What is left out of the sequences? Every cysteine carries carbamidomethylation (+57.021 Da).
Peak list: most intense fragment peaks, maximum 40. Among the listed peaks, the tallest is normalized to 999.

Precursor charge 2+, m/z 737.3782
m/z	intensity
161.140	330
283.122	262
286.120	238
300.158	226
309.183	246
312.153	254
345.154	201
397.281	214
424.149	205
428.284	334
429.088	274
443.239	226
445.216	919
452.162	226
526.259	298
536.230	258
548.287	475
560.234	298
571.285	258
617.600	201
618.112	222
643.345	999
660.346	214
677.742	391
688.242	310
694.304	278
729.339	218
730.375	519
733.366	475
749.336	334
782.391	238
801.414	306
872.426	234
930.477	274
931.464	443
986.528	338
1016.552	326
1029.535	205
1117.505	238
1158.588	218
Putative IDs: {"MLAEVEAANADLAR": "90%"}
Formula: C61H104N18O22S
Calculated monoisotopic mass: 1472.7293 Da
Precursor error: +8.5 ppm
Intensity explained: 23%
Bond coverage: 5 of 13
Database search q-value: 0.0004
Measured neutral mass: 1472.742 Da
Order not shown by the fragments: M1-A3, A8-R14
Annotation: 730.375 [y7], 801.414 [y8 +A], 930.477 [y9 +E], 1029.535 [y10 +V], 1158.588 [y11 +E], 445.216 [b4], 571.285 [y11-17^2], 300.158 [int. AEV]

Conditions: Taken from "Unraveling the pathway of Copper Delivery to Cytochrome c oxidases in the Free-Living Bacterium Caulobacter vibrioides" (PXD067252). The sample material stems from Caulobacter vibrioides NA1000. Sample conditions: strain: NA1000; material: whole cells. Protease: trypsin. For these measurements the instrument was timsTOF Pro.